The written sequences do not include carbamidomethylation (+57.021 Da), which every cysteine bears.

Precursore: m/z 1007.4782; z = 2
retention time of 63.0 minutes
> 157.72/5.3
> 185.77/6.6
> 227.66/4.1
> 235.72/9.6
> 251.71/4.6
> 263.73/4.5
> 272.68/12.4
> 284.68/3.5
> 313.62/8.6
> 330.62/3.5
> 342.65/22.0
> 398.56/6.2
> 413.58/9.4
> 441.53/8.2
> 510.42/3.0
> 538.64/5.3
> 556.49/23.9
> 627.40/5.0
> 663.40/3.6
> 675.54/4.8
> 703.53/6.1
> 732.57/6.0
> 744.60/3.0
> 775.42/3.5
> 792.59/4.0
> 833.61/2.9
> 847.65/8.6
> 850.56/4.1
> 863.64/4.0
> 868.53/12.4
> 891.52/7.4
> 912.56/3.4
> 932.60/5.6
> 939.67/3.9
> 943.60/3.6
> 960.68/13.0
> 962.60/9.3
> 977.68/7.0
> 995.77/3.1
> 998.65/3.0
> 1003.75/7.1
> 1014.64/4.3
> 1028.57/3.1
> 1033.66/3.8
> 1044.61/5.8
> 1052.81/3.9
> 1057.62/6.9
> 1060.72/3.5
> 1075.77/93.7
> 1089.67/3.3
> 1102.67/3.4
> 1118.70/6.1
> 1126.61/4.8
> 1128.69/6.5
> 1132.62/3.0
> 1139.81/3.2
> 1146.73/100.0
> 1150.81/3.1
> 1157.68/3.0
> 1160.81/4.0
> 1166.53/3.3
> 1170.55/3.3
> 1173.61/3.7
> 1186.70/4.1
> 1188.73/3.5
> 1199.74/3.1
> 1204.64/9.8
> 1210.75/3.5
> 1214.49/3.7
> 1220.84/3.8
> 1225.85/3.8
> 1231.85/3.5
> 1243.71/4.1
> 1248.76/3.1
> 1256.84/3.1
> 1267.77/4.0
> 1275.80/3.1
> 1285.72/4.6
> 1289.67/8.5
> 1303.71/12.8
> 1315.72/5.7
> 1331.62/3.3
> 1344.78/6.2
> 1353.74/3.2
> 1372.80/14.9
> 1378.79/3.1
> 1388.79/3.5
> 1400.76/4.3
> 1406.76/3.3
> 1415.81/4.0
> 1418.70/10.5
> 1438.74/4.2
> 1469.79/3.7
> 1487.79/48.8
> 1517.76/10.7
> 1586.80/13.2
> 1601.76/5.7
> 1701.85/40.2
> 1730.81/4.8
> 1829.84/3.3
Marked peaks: 313.62 -> y2 +FF, 868.53 -> y7, 939.67 -> y8 +A, 1438.74 -> y12, 1601.76 -> y13 +Y, 1730.81 -> y14 +E, 1829.84 -> y15 +V, 413.58 -> b4, 732.57 -> b6 +YR, 847.65 -> b7 +D, 960.68 -> b8 +L, 1075.77 -> b9 +D, 1146.73 -> b10 +A, 1243.71 -> b11 +P, 1372.80 -> b12 +E, 1487.79 -> b13 +D, 1586.80 -> b14 +V, 1701.85 -> b15 +D, 850.56 -> y7-H2O, 943.60 -> b8-NH3, 1057.62 -> b9-H2O, 1128.69 -> b10-H2O, 1225.85 -> b11-H2O, 1469.79 -> b13-H2O, 1118.70 -> a10, 1344.78 -> a12, 998.65 -> precursor-H2O++
Proposed peptides:
1. AIVEYRDLDAPEDVDFF	99%
Error: +2.5 ppm
Backbone bonds with an ion: 14 of 16
Protein: Serrate RNA effector molecule homolog (SRRT, A0A6J0U415)
Observed mass: 2012.942 Da

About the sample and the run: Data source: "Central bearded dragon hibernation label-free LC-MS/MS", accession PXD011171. Source species: Pogona vitticeps. The protease here was trypsin. The peptides were measured on Orbitrap Fusion Lumos. MS2 resolution: low (0.5 m/z tolerance).